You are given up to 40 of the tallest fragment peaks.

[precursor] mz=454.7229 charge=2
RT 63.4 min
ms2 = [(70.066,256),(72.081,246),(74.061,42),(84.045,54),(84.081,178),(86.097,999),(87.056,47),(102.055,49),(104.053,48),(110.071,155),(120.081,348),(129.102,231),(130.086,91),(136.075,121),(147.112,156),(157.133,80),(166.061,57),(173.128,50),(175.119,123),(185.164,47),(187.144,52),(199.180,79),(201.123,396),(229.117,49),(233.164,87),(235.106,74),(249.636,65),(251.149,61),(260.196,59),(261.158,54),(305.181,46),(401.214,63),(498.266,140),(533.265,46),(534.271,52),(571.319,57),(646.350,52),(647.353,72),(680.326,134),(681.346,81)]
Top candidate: DISMSDLK 90%
Modifications: none | Intensity explained: 46% | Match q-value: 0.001 | Species: Mus musculus | Precursor neutral mass: 907.431 Da | Order taken from the database: D1-I2, S3-D6
Annotation: 84.081 is Imm-K-NH3, 86.097 is Imm-L/I, 104.053 is Imm-M, 129.102 is y1-H2O, 130.086 is y1-NH3, 147.112 is y1, 201.123 is a2, 229.117 is b2, 260.196 is y2, 680.326 is y6

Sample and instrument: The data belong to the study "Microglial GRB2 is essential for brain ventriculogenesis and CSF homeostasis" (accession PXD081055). Sample from Mus musculus. Sample details: material: whole brain; genotype: wild type (Grb2 fl/fl control). Digestion enzyme: trypsin. Instrument = Q Exactive Plus; fragmentation = HCD.